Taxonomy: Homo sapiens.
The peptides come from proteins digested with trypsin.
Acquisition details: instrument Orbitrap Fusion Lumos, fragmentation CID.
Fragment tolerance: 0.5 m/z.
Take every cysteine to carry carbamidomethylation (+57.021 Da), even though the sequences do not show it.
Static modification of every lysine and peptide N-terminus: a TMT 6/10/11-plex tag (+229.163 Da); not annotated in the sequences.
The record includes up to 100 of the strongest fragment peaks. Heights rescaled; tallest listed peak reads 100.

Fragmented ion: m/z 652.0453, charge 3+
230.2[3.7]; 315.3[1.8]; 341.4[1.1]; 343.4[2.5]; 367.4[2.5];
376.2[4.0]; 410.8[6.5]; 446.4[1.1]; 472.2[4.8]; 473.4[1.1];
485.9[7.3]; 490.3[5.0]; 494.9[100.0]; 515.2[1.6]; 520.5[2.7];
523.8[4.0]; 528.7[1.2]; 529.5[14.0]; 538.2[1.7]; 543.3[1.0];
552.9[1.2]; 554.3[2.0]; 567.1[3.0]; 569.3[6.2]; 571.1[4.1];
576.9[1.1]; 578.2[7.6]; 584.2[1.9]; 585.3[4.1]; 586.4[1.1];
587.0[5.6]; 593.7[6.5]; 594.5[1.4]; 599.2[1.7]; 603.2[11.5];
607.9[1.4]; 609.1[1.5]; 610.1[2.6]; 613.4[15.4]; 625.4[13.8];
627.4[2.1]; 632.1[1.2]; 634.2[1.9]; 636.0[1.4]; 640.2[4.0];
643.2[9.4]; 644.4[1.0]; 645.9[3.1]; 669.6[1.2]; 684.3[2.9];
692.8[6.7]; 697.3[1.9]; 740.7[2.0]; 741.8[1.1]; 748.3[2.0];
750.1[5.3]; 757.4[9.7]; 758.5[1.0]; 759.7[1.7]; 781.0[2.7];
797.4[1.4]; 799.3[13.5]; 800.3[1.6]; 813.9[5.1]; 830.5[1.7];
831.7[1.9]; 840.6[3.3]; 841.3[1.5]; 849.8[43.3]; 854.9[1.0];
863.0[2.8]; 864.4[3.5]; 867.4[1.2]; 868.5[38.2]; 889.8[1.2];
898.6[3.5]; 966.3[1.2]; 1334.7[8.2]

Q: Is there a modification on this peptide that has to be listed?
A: Yes. Present: phosphorylation on S6.

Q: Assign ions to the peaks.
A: 376.2: y1, 367.4: y2++, 410.8: y3++, 494.9: y5++, 578.2: y6++, 472.2: b2, 571.1: b3, 684.3: b4, 799.3: b5, 485.9: y5-H2O++, 529.5: y6-H3PO4++, 569.3: y6-H2O++, 587.0: y7-H3PO4++, 643.2: y8-H3PO4++, 757.4: y10-H3PO4++, 868.5: b6-H3PO4, 473.4: b2 isotope, 800.3: b5 isotope

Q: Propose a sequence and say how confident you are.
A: IEVLDS(+79.97)PASKK
Conf.: 99%

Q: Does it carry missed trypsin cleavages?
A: The count is 1, after K10.

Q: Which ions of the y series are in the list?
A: y1, y2, y3, y5 and y6.

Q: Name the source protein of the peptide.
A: NOP protein chaperone 1 (NOPCHAP1, Q8N5I9), residues 173 to 183.

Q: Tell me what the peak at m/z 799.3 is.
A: mz=799.3; ion=b5; description=the first 5 residues (IEVLD), charge 1+